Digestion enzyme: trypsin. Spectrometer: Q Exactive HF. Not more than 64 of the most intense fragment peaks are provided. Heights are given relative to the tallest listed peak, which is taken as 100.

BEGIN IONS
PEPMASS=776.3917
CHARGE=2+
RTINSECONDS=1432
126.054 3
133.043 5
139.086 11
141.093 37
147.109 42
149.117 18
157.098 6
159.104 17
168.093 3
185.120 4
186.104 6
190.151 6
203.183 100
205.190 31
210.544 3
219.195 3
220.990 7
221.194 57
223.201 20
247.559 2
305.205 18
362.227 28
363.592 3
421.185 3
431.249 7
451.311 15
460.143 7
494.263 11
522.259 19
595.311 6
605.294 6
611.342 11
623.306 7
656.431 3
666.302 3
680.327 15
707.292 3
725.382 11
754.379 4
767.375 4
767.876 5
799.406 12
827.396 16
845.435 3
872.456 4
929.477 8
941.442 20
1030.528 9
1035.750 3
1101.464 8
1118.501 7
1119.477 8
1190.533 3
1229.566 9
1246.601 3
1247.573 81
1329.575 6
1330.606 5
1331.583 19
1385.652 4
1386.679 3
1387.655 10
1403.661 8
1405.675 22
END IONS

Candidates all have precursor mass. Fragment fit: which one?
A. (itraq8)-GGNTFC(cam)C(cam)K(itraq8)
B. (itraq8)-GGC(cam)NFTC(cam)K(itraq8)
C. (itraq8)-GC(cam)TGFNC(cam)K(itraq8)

Result: C, (itraq8)-GC(cam)TGFNC(cam)K(itraq8).

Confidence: 99%
Marked peaks: 362.227 is b1+ | 941.442 is b6+ | 522.259 is b2+ | 827.396 is b5+ | 680.327 is b4+ | 451.311 is y1+ | 611.342 is y2+ | 725.382 is y3+ | 494.263 is a2+ | 1030.528 is y6+ | 1101.464 is b7+ | 929.477 is y5+ | 623.306 is b3+ | 605.294 is b3-H2O+ | 595.311 is a3+ | 767.876 is prec-NH3++ | 133.043 is immonium C(cam) | 767.375 is prec-H2O++ | 872.456 is y4+ | 1190.533 is y7+